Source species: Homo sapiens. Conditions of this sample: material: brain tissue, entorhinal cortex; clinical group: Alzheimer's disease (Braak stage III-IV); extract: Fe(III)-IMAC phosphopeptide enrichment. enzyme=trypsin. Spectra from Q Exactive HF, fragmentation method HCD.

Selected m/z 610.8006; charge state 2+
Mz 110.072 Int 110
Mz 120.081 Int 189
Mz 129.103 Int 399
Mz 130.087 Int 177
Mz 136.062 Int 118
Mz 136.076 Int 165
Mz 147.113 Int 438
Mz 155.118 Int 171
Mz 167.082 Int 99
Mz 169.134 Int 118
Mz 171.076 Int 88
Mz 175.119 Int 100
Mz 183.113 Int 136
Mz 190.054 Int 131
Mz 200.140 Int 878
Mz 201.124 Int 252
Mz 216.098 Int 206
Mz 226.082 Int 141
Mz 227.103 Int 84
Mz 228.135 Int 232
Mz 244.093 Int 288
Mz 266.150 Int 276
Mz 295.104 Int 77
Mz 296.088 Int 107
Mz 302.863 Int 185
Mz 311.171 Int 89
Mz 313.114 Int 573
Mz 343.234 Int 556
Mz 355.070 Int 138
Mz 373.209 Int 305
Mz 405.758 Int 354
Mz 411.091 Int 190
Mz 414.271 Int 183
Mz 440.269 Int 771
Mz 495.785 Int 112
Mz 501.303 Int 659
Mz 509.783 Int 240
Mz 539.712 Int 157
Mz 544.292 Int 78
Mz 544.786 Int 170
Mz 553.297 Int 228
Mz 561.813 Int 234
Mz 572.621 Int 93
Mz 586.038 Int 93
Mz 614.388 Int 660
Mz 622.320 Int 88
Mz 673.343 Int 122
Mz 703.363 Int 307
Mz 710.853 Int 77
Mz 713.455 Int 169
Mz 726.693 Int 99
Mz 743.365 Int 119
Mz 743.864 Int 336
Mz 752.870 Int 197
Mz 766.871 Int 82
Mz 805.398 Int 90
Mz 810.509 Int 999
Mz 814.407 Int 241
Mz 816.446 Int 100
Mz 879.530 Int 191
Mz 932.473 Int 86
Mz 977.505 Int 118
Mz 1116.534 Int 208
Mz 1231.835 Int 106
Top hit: NES(ph)PVISAPVK
Probability correct: 99%
Mods: phosphorylation on S3
Chemical formula: C50H86N13O20P
Precursor mass error: +1.4 ppm
Backbone bonds with an ion: 8 of 10
Protein match: Microtubule-associated protein 6 (MAP6, Q96JE9)
Position in protein: 517-527
Organism: Homo sapiens
Precursor neutral mass: 1219.587 Da
Residues whose order the peaks leave open: N1-E2, P9-V10
Fragment matches:
Mz 110.072 Int 110 <?>
Mz 120.081 Int 189 <?>
Mz 129.103 Int 399 <y1-H2O>
Mz 130.087 Int 177 <y1-NH3>
Mz 136.062 Int 118 <?>
Mz 136.076 Int 165 <?>
Mz 147.113 Int 438 <y1>
Mz 155.118 Int 171 <?>
Mz 167.082 Int 99 <?>
Mz 169.134 Int 118 <?>
Mz 171.076 Int 88 <?>
Mz 175.119 Int 100 <?>
Mz 183.113 Int 136 <internal-IS-H2O>
Mz 190.054 Int 131 <?>
Mz 200.140 Int 878 <?>
Mz 201.124 Int 252 <internal-IS>
Mz 216.098 Int 206 <a2>
Mz 226.082 Int 141 <b2-H2O>
Mz 227.103 Int 84 <?>
Mz 228.135 Int 232 <?>
Mz 244.093 Int 288 <b2>
Mz 266.150 Int 276 <?>
Mz 295.104 Int 77 <?>
Mz 296.088 Int 107 <?>
Mz 302.863 Int 185 <?>
Mz 311.171 Int 89 <?>
Mz 313.114 Int 573 <b3-H3PO4>
Mz 343.234 Int 556 <y3>
Mz 355.070 Int 138 <?>
Mz 373.209 Int 305 <?>
Mz 405.758 Int 354 <y8^2>
Mz 411.091 Int 190 <b3>
Mz 414.271 Int 183 <y4>
Mz 440.269 Int 771 <y9-H3PO4^2>
Mz 495.785 Int 112 <?>
Mz 501.303 Int 659 <y5>
Mz 509.783 Int 240 <?>
Mz 539.712 Int 157 <?>
Mz 544.292 Int 78 <?>
Mz 544.786 Int 170 <?>
Mz 553.297 Int 228 <?>
Mz 561.813 Int 234 <parent-H3PO4^2>
Mz 572.621 Int 93 <?>
Mz 586.038 Int 93 <?>
Mz 614.388 Int 660 <y6>
Mz 622.320 Int 88 <b6-H3PO4>
Mz 673.343 Int 122 <?>
Mz 703.363 Int 307 <?>
Mz 710.853 Int 77 <?>
Mz 713.455 Int 169 <y7>
Mz 726.693 Int 99 <?>
Mz 743.365 Int 119 <?>
Mz 743.864 Int 336 <?>
Mz 752.870 Int 197 <?>
Mz 766.871 Int 82 <?>
Mz 805.398 Int 90 <?>
Mz 810.509 Int 999 <y8>
Mz 814.407 Int 241 <?>
Mz 816.446 Int 100 <?>
Mz 879.530 Int 191 <y9-H3PO4>
Mz 932.473 Int 86 <?>
Mz 977.505 Int 118 <y9>
Mz 1116.534 Int 208 <?>
Mz 1231.835 Int 106 <?>